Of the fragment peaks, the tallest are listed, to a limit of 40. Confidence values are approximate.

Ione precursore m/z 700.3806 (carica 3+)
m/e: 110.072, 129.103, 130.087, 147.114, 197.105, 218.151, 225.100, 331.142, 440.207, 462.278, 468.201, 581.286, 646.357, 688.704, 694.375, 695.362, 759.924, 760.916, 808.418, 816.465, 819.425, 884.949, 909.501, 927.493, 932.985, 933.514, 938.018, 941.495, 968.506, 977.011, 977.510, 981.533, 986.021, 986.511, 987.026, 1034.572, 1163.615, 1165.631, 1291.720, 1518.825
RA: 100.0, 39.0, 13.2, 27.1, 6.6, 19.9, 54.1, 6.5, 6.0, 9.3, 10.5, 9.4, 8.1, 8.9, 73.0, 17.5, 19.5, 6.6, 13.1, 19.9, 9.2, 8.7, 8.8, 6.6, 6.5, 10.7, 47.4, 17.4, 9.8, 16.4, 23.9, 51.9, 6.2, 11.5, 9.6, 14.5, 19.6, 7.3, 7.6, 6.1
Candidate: HSGWIGGLKETSLRDMLAK, probability 0.99
Modified residues: none
Theoretical neutral mass: 2098.0993 Da
Matched intensity: 87%
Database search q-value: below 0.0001
Protein match: Large ribosomal subunit protein uL13 (rplM, A0A4P6HM15)
Position in protein: 77-95
Ion assignments:
y1 147.114
y2 218.151
y4 462.278
y9 1034.572
y10 1163.615
y11 1291.720
y11 2+ 646.357
y14 2+ 759.924
y15 2+ 816.465
y16 2+ 909.501
y17 2+ 938.018
y18 2+ 981.533
b2 225.100
b4 468.201
b5 581.286
b8 808.418
b15 2+ 819.425
b16 2+ 884.949
b17 2+ 941.495
b18 2+ 977.011
y1-H2O 129.103
y1-NH3 130.087
b17-NH3 2+ 932.985
a2 197.105
a4 440.207
precursor-H2O 3+ 694.375
SGW internal 331.142
imm H 110.072
b18 2+ isotope 977.510

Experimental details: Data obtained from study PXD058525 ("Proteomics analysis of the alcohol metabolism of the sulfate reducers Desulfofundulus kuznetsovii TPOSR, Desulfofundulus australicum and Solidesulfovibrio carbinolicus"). Sample conditions: material: cells; genotype: wild type; treatment: electron donor: ethanol; dose: 20 mM; medium: sulfate basal medium with cobalt and vitamin B12; time: mid-exponential phase. The digest was prepared with trypsin. Precursors were fragmented using HCD; instrument: Orbitrap Exploris 480.